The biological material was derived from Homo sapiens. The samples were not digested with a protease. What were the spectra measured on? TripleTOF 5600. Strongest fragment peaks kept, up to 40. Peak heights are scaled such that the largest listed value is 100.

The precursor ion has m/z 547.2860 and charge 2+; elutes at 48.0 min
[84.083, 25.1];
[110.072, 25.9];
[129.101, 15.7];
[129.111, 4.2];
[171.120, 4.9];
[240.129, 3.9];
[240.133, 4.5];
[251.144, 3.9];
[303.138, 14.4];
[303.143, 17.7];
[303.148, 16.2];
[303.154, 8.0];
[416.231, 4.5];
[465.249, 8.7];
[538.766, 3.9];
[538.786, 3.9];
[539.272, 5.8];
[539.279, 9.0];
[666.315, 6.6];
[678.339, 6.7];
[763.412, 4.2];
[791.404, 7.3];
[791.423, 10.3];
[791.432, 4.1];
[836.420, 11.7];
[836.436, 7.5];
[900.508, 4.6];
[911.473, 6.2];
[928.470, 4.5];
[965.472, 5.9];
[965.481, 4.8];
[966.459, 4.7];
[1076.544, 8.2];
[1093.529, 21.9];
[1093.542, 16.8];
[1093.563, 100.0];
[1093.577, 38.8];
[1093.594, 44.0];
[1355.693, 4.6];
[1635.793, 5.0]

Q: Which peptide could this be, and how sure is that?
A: KEGISYLHF, probability 99%

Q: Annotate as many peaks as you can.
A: 84.08 is imm(K-NH3), 110.07 is imm(H), 240.13 is b2-H2O, 303.14 is y2, 416.23 is y3, 538.77 is precursor-NH3^2, 666.32 is y5, 678.34 is b6, 791.43 is b7, 836.44 is y7, 911.47 is b8-NH3, 928.47 is b8, 965.47 is y8, 966.46 is y8+i, 1093.56 is precursor

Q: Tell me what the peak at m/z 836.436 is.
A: The signal at m/z 836.436 is annotated y7: the last 7 residues (GISYLHF), charge 1+.

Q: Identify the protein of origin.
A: Fibrillin-1 (FBN1, P35555), residues 2809 to 2817.

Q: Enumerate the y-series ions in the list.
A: y2, y3, y5, y7 and y8.